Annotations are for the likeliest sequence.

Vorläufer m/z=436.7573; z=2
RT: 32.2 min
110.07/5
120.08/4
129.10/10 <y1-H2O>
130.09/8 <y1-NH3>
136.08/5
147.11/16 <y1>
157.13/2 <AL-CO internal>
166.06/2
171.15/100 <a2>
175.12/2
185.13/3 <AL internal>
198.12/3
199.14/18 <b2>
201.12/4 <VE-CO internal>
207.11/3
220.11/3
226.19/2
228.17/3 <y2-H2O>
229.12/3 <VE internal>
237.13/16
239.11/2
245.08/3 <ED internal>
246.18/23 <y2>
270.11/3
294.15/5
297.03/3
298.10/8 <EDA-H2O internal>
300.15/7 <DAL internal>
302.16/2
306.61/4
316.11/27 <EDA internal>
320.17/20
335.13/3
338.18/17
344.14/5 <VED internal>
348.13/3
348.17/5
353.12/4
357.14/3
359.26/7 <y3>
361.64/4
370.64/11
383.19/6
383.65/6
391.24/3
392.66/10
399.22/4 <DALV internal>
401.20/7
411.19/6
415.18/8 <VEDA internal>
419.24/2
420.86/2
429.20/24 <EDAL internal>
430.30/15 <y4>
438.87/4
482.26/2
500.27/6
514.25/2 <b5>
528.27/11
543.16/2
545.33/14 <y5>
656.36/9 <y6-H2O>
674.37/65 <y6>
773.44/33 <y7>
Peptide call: VVEDALVK
Match confidence: near certain, 99%
Competing matches: none
Mods: none
Formula: C39H69N9O13
Mass error: -1.6 ppm
Intensity explained: 68%
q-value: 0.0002
Precursor neutral mass: 871.500 Da
Stretches of unproven order: none

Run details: Recorded for this sample: organism: Arabidopsis thaliana; strain: Col-0; material: purified chloroplasts from rosette leaves; time: about 9 weeks after sowing; medium: potting mix, short day (10 h light); extract: PreOmics iST lysis, S-trap tryptic digest. Proteins were proteolysed with trypsin. Recorded with HCD fragmentation (instrument: Q Exactive HF).